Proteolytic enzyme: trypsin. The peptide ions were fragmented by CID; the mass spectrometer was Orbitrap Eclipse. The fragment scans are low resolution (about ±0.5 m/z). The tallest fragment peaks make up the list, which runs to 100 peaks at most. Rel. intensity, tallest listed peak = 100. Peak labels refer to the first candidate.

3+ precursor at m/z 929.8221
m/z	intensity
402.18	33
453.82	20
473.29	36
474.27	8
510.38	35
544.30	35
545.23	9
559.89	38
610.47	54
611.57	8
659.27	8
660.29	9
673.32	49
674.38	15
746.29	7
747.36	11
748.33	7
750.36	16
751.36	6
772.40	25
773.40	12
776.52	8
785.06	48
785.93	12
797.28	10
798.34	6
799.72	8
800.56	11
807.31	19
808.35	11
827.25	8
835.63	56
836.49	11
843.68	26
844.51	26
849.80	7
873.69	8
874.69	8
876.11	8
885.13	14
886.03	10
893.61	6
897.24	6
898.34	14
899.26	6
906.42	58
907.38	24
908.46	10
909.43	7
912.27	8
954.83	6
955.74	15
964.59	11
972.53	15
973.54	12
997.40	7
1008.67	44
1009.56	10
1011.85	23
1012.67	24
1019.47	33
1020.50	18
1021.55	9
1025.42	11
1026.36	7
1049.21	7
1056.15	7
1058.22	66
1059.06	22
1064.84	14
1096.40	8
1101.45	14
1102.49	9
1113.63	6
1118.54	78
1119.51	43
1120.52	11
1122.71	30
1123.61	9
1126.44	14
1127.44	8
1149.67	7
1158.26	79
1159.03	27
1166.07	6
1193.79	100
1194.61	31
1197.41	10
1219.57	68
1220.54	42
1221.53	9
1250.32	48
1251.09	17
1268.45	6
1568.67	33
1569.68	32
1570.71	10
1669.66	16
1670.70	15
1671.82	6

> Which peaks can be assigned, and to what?
* 402.18 = y3 +INR
* 473.29 = y4 +A
* 544.30 = y5 +A
* 673.32 = y6 +E
* 772.40 = y7 +V
* 972.53 = y9 +EA
* 1101.45 = y10 +E
* 1568.67 = y14
* 785.06 = y14^2
* 1669.66 = y15 +T
* 835.63 = y15^2
* 885.13 = y16^2 +V
* 750.36 = b4
* 807.31 = b5 +G
* 906.42 = b6 +V
* 453.82 = b6^2
* 510.38 = b7^2 +I
* 1118.54 = b8 +V
* 559.89 = b8^2
* 1219.57 = b9 +T
* 610.47 = b9^2
* 1008.67 = b16^2
* 1058.22 = b17^2 +V
* 1122.71 = b18^2 +E
* 1158.26 = b19^2 +A
* 1193.79 = b20^2 +A
* 1250.32 = b21^2 +I
* 876.11 = y16-18^2
* 1049.21 = b17-18^2
* 1113.63 = b18-18^2
* 1019.47 = b7 or y19^2
* 474.27 = y4 isotope
* 545.23 = y5 isotope
* 674.38 = y6 isotope
* 751.36 = b4 isotope
* 773.40 = y7 isotope
* 808.35 = b5 isotope
* 907.38 = b6 isotope
* 1102.49 = y10 isotope
* 1119.51 = b8 isotope
* 1220.54 = b9 isotope
* 1569.68 = y14 isotope
* 1670.70 = y15 isotope

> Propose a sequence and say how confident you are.
(+304.21)-EC(+57.02)GVGVIVTPEQIEEAVEAAINR - almost certain

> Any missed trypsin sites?
The peptide contains none.

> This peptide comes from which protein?
Glutamine--tRNA ligase (QARS1, P47897), residues 110 to 132.

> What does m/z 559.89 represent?
The ion observed at m/z 559.89 is b8^2. It represents the first 8 residues (ECGVGVIV), charge 2+.